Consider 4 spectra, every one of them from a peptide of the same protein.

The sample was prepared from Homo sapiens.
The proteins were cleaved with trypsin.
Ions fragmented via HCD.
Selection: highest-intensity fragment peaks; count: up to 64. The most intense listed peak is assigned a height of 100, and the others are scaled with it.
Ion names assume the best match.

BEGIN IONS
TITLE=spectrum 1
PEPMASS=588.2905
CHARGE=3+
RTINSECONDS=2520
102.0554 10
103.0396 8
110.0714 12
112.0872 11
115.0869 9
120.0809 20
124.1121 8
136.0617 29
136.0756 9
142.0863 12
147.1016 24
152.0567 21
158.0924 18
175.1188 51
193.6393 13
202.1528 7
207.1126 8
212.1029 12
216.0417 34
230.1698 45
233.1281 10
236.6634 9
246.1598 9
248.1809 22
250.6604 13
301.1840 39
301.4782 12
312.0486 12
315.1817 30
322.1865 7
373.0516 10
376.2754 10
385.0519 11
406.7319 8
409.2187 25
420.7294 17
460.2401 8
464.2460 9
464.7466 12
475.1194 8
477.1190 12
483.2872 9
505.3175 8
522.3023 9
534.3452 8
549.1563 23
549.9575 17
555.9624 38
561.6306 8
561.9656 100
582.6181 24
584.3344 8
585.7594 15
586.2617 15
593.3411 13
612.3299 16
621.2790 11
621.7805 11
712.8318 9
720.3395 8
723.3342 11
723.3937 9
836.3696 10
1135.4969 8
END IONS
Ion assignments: 175.1188 -> y1, 322.1865 -> y2, 409.2187 -> y3, 522.3023 -> y4, 593.3411 -> y5, 836.3696 -> y6, 193.6393 -> b1(2+), 250.6604 -> b2(2+), 315.1817 -> b3(2+), 420.7294 -> b5(2+), 464.2460 -> b6(2+), 585.7594 -> b7(2+), 621.2790 -> b8(2+), 158.0924 -> y1-NH3, 483.2872 -> b2-NH3, 612.3299 -> b3-NH3, 102.0554 -> imm E, 112.0872 -> imm R-NH3, 120.0809 -> imm F, 136.0756 -> imm Y, 216.0417 -> imm Y(ph), 230.1698 -> whole tag, 586.2617 -> b7(2+) M+1, 621.7805 -> b8(2+) M+1
Leading candidate: [TMT6plex]-RNEPNSY[Phospho]AISFR
Match confidence: 99%
Alternatives: nothing close

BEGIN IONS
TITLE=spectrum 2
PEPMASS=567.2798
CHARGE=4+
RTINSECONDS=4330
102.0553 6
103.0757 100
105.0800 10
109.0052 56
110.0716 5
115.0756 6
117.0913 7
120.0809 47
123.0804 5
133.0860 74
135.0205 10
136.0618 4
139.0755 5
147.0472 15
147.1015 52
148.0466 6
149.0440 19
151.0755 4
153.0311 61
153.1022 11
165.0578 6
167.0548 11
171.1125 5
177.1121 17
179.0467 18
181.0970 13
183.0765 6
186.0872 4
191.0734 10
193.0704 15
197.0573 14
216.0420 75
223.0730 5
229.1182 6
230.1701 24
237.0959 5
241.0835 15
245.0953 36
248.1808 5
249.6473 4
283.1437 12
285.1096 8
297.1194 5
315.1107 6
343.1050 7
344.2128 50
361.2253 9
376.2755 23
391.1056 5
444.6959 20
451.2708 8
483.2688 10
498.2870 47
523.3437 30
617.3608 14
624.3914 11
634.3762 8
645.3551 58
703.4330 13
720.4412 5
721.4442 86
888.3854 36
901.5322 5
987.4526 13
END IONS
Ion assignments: 376.2755 -> y1, 523.3437 -> y2, 624.3914 -> y3, 721.4442 -> y4, 361.2253 -> y4(2+), 483.2688 -> y6(2+), 344.2128 -> b1, 498.2870 -> b3, 645.3551 -> b4, 888.3854 -> b5, 987.4526 -> b6, 703.4330 -> y4-H2O, 901.5322 -> y6-CH4SO, 451.2708 -> y6-CH4SO(2+), 617.3608 -> a4, 102.0553 -> imm E, 120.0809 -> imm F, 216.0420 -> imm Y(ph), 230.1701 -> whole tag
Leading candidate: [TMT6plex]-NPGFY[Phospho]VEANPM[Oxidation]PTFK[TMT6plex]
Match confidence: 99%
Alternatives: nothing close

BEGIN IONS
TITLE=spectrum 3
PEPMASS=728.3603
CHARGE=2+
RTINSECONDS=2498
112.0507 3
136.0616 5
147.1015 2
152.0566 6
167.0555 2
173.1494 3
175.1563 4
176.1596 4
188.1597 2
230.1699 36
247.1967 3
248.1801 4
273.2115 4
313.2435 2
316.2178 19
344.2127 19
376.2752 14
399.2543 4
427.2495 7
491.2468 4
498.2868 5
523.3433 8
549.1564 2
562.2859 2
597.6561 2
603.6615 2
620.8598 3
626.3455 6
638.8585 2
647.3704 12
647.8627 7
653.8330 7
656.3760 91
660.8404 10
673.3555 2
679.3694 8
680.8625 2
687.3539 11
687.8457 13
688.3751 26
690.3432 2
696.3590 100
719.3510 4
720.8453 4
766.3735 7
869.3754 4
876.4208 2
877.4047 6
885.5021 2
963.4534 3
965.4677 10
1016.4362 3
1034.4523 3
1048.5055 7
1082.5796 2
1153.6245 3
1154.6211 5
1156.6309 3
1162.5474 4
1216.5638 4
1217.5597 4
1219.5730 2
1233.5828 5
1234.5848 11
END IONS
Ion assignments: 376.2752 -> y1, 523.3433 -> y2, 766.3735 -> y3, 965.4677 -> y5, 344.2127 -> b1, 491.2468 -> b2, 562.2859 -> b3, 690.3432 -> b4, 876.4208 -> y4-H2O, 877.4047 -> y4-NH3, 1048.5055 -> y6-CH4SO, 427.2495 -> b2-CH4SO, 498.2868 -> b3-CH4SO, 626.3455 -> b4-CH4SO, 869.3754 -> b5-CH4SO, 1016.4362 -> b6-CH4SO, 316.2178 -> a1, 679.3694 -> precursor-H3PO4(2+), 696.3590 -> precursor-CH4SO(2+), 719.3510 -> precursor-H2O(2+), 230.1699 -> whole tag
Leading candidate: [TMT6plex]-NM[Oxidation]AQY[Phospho]FK[TMT6plex]
Match confidence: 99%
Alternatives: nothing close

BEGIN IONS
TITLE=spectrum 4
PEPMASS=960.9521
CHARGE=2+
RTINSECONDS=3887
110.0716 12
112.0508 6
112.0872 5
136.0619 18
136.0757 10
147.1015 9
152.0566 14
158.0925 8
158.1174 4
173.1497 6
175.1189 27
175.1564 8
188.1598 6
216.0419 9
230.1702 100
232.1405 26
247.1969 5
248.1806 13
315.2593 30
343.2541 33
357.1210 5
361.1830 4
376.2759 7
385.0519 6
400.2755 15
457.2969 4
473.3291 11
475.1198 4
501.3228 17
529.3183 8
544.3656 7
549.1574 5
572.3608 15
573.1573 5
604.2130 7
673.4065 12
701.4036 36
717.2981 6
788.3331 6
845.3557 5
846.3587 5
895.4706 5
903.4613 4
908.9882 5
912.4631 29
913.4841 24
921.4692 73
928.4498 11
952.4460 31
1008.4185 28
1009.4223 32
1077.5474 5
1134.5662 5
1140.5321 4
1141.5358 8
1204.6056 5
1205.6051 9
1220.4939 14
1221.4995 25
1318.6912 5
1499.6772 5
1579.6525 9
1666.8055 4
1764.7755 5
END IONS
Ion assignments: 175.1189 -> y1, 232.1405 -> y2, 361.1830 -> y3, 604.2130 -> y4, 717.2981 -> y5, 788.3331 -> y6, 845.3557 -> y7, 1008.4185 -> y8, 1220.4939 -> y10, 343.2541 -> b1, 400.2755 -> b2, 501.3228 -> b3, 572.3608 -> b4, 701.4036 -> b5, 913.4841 -> b7, 1204.6056 -> b10, 158.0925 -> y1-NH3, 895.4706 -> b7-H2O, 315.2593 -> a1, 473.3291 -> a3, 544.3656 -> a4, 673.4065 -> a5, 952.4460 -> precursor-NH3(2+), 357.1210 -> int. LY[Phospho], 112.0872 -> imm R-NH3, 136.0757 -> imm Y, 216.0419 -> imm Y(ph), 230.1702 -> whole tag, 1009.4223 -> y8 M+1
Leading candidate: [TMT6plex]-IGTAEPDYGALY[Phospho]EGR
Match confidence: 99%
Alternatives: nothing close

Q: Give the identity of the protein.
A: 1-phosphatidylinositol 4,5-bisphosphate phosphodiesterase gamma-1 (PLCG1, P19174).

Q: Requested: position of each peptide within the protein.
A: NMAQYFK (424-430), RNEPNSYAISFR (696-707), IGTAEPDYGALYEGR (764-778), NPGFYVEANPMPTFK (779-793).

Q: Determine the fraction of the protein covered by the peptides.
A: The coverage comes to 49 of 1290 residues, or 4%.